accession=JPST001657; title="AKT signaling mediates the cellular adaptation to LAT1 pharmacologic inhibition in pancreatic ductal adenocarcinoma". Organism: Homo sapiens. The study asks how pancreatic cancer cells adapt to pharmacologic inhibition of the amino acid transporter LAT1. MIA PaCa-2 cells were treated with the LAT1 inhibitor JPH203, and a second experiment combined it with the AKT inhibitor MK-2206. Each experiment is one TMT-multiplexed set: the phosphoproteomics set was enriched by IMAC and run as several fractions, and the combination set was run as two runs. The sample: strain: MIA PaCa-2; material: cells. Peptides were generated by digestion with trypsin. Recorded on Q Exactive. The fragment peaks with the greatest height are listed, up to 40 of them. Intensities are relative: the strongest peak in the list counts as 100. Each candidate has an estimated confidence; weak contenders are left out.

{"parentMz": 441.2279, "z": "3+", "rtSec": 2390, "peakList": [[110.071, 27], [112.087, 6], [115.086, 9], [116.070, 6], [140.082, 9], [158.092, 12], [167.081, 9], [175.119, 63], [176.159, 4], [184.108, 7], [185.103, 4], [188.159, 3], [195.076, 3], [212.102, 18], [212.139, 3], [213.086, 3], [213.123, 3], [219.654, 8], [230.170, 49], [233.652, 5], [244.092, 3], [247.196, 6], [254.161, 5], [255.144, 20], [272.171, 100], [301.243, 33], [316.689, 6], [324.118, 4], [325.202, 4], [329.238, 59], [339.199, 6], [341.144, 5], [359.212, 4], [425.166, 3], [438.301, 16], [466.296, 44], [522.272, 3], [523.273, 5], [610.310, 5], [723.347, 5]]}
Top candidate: (tmt)-VHPNEEDPR - 98%
Modifications: a TMT 6/10/11-plex tag on the N-terminus
Chemical formula: C53[13C]4H89N16[15N]O19
Organism: Homo sapiens
Observed mass: 1320.662 Da
Order not shown by the fragments: P3-N4, E5-D7
Labelled peaks:
ion	m/z
y1+	175.12
y2+	272.17
b1+	329.24
b2+	466.30
b2++	233.65
b4++	339.20
y1-NH3+	158.09
y2-H2O+	254.16
y2-NH3+	255.14
a1+	301.24
a2+	438.30
PN-CO internal	184.11
PN internal	212.10
DP internal	213.09
NE internal	244.09
PNE internal	341.14
immonium H	110.07
immonium R-NH3	112.09
whole tag	230.17